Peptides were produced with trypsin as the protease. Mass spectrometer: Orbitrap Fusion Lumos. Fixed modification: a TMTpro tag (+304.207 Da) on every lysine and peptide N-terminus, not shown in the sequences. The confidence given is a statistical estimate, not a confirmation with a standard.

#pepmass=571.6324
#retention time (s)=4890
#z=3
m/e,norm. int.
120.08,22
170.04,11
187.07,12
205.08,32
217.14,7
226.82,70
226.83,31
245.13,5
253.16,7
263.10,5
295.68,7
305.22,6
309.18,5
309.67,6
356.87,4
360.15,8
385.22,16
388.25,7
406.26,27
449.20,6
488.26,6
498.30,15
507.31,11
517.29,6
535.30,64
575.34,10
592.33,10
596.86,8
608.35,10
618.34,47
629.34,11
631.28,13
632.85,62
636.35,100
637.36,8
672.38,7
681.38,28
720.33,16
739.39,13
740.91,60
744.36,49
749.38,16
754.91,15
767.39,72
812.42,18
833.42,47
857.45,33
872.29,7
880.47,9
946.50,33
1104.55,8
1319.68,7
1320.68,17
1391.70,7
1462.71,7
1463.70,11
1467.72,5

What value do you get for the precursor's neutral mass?
1711.875 Da [(m/z − 1.00728) × 3].

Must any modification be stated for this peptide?
Nope.

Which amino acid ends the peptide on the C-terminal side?
A (alanine).

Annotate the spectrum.
205.08 → y2
449.20 → y4
720.33 → y6
833.42 → y7
946.50 → y8
406.26 → b1
535.30 → b2
636.35 → b3
767.39 → b4
880.47 → b5
575.34 → b7++
632.85 → b8++
681.38 → b9++
754.91 → b10++
812.42 → b11++
187.07 → y2-H2O
517.29 → b2-H2O
618.34 → b3-H2O
749.38 → b4-H2O
507.31 → a2
608.35 → a3
739.39 → a4
217.14 → internal-PF-CO
245.13 → internal-PF
263.10 → internal-FD
360.15 → internal-DPF
385.22 → internal-LRD
498.30 → internal-ILRD
120.08 → imm. F
305.22 → tag ion

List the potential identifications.
TETMILRDPFDA (99%)

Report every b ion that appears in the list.
b1, b2, b3, b4, b5, b7, b8, b9, b10 and b11.

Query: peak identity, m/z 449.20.
The m/z 449.20 peak is y4, meaning the last 4 residues (PFDA), charge 1+.